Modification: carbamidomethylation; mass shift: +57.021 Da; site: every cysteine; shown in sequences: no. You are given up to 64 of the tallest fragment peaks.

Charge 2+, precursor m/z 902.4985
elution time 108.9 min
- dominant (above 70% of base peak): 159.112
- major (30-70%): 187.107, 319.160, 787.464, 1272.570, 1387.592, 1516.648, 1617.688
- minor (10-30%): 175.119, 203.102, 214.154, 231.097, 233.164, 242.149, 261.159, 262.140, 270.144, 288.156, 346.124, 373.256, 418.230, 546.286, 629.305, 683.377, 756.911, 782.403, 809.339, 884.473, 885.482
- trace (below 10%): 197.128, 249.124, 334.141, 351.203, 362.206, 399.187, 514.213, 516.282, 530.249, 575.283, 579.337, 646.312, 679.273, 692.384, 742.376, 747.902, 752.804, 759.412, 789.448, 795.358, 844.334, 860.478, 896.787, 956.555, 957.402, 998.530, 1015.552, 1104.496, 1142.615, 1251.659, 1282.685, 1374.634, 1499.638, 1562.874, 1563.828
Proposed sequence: QIFGEAIKQPGITFIAA
Conf.: uncertain, 55%
Next best: something else (uncertain, 45%)
Peak identities: 214.154 a2; 242.149 b2; 683.377 b13-H2O++; 756.911 b14-H2O++; 1015.552 b9; 998.530 b9-NH3; 789.448 y8; 742.376 b7-NH3; 646.312 b6; 692.384 b13++; 759.412 b7; 1562.874 y15; 575.283 b5

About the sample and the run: Taxon: Cricetulus griseus. Digestion of the proteins employed trypsin. Fragmentation: HCD; instrument: Orbitrap Eclipse.